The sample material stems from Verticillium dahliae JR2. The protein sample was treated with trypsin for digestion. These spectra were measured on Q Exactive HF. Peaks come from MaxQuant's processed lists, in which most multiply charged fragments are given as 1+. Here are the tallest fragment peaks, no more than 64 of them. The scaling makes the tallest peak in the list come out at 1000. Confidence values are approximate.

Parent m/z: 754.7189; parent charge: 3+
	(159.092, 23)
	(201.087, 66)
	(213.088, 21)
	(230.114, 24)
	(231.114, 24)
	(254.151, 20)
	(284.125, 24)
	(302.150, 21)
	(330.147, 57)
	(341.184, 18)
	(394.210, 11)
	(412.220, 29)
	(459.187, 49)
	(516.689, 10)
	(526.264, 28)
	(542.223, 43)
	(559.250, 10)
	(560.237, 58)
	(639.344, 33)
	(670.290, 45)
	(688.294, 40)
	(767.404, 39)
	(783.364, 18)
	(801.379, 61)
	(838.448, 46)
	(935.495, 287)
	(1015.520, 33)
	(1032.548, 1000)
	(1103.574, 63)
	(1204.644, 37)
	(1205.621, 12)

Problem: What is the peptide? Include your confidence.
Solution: (pyro)-QFAETQISGLTAPPAQLSYTR (0.99)

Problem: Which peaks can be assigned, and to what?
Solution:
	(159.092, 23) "n/a"
	(201.087, 66) "AE internal"
	(213.088, 21) "n/a"
	(230.114, 24) "TQ internal"
	(231.114, 24) "a(2)"
	(254.151, 20) "n/a"
	(284.125, 24) "n/a"
	(302.150, 21) "a(3)"
	(330.147, 57) "b(3)"
	(341.184, 18) "n/a"
	(394.210, 11) "PPAQ internal"
	(412.220, 29) "n/a"
	(459.187, 49) "b(4)"
	(516.689, 10) "n/a"
	(526.264, 28) "y(4)"
	(542.223, 43) "b(5)-H2O"
	(559.250, 10) "n/a"
	(560.237, 58) "b(5)"
	(639.344, 33) "y(5)"
	(670.290, 45) "b(6)-H2O"
	(688.294, 40) "b(6)"
	(767.404, 39) "y(6)"
	(783.364, 18) "b(7)-H2O"
	(801.379, 61) "b(7)"
	(838.448, 46) "y(7)"
	(935.495, 287) "y(8)"
	(1015.520, 33) "y(9)-NH3"
	(1032.548, 1000) "y(9)"
	(1103.574, 63) "y(10)"
	(1204.644, 37) "y(11)"
	(1205.621, 12) "n/a"

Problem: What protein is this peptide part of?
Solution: Probable acetate kinase (BJF96_g2322, A0AA45APY3), residues 29 to 49; number of other genes with the same peptide: 1.